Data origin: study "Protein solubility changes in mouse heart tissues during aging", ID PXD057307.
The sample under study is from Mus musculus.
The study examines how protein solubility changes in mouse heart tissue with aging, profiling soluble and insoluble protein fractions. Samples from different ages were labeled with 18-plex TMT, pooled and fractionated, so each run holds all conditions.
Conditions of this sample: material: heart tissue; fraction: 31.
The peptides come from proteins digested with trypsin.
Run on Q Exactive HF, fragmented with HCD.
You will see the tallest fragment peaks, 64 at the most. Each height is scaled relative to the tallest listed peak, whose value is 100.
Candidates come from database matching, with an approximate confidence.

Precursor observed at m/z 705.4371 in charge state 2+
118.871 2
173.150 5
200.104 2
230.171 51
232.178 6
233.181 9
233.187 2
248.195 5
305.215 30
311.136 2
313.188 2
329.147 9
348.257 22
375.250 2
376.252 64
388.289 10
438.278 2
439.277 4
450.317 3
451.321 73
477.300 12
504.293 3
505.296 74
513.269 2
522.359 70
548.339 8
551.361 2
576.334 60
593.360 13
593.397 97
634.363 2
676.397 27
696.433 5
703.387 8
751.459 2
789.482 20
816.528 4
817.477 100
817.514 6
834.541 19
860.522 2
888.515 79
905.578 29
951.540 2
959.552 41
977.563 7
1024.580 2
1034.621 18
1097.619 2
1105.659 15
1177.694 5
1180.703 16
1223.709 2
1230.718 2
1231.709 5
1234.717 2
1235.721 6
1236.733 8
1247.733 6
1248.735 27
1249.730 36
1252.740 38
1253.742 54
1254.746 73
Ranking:
#1 [TMTpro]-AEAQIAAK[TMTpro] - confident, 99%
Mods: a TMTpro tag on the N-terminus and a TMTpro tag on K8
Elemental formula: C50[13C]14H110N12[15N]4O18
Cleavages seen: 6 of 7
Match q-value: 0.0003
Protein's organism: Mus musculus
Assignments:
118.871 2 ?
173.150 5 ?
200.104 2 internal AQ
230.171 51 ?
232.178 6 ?
233.181 9 ?
233.187 2 ?
248.195 5 ?
305.215 30 whole tag
311.136 2 internal EAQ-H2O
313.188 2 internal AQI
329.147 9 internal EAQ
348.257 22 a1
375.250 2 ?
376.252 64 b1
388.289 10 ?
438.278 2 ?
439.277 4 ?
450.317 3 ?
451.321 73 y1
477.300 12 a2
504.293 3 ?
505.296 74 b2
513.269 2 ?
522.359 70 y2
548.339 8 a3
551.361 2 ?
576.334 60 b3
593.360 13 ?
593.397 97 y3
634.363 2 ?
676.397 27 ?
696.433 5 precursor-H2O^2+
703.387 8 ?
751.459 2 ?
789.482 20 a5
816.528 4 ?
817.477 100 b5
817.514 6 y5-NH3
834.541 19 y5
860.522 2 a6
888.515 79 b6
905.578 29 y6
951.540 2 ?
959.552 41 b7
977.563 7 ?
1024.580 2 ?
1034.621 18 y7
1097.619 2 ?
1105.659 15 ?
1177.694 5 ?
1180.703 16 ?
1223.709 2 ?
1230.718 2 ?
1231.709 5 ?
1234.717 2 ?
1235.721 6 ?
1236.733 8 ?
1247.733 6 ?
1248.735 27 ?
1249.730 36 ?
1252.740 38 ?
1253.742 54 ?
1254.746 73 ?